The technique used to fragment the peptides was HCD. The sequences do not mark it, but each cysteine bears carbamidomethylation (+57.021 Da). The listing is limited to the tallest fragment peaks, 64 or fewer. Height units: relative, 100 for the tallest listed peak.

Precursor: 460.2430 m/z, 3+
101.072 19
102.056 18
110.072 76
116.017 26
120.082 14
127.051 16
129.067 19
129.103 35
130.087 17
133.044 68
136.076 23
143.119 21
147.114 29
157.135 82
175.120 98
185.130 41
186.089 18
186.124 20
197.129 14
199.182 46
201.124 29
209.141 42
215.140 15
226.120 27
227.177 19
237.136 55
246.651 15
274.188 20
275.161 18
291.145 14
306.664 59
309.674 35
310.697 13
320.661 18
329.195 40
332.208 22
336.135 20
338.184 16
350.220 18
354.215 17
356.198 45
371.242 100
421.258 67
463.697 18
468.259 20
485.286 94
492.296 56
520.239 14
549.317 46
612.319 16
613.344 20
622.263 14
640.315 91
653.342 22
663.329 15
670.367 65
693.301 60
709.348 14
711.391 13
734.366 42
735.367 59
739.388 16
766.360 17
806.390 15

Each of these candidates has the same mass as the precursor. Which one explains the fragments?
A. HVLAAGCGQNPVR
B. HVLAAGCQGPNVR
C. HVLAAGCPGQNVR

A

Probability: 0.99
Labelled peaks: 371.24 = y3; 175.12 = y1; 485.29 = y4; 157.14 = LA-CO internal; 110.07 = imm(H); 133.04 = imm(C(cam)); 421.26 = b4; 670.37 = y6; 492.30 = b5; 237.14 = b2; 549.32 = b6; 209.14 = a2; 185.13 = LA internal; 653.34 = y6-NH3; 332.21 = b3-H2O; 468.26 = y4-NH3; 186.12 = y3^2+; 613.34 = y5; 274.19 = y2; 129.07 = AG internal; 101.07 = imm(Q); 275.16 = b6^2+; 186.09 = GQ internal; 350.22 = b3; 354.22 = y3-NH3; 246.65 = b5^2+; 709.35 = b7; 197.13 = PV internal